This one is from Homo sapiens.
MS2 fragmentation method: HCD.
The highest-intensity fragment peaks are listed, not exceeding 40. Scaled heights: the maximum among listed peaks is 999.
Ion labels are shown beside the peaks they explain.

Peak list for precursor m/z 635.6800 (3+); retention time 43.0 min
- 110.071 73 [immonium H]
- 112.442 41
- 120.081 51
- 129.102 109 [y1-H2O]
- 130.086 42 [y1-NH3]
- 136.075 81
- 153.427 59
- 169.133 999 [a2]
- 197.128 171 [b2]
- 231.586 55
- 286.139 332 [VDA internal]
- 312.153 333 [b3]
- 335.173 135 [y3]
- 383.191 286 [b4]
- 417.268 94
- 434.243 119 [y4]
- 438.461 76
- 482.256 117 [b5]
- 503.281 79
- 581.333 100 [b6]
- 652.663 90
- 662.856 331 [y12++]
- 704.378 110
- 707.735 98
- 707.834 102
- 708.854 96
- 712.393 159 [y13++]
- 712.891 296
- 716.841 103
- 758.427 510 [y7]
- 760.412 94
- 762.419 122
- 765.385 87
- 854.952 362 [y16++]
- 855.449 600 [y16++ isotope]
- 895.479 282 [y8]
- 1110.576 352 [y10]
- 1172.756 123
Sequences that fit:
  PVDAVVTLSQHPNIVGMK, very high
PTMs: none
Mass error: -0.4 ppm
Intensity explained: 74%
Precursor neutral mass: 1904.018 Da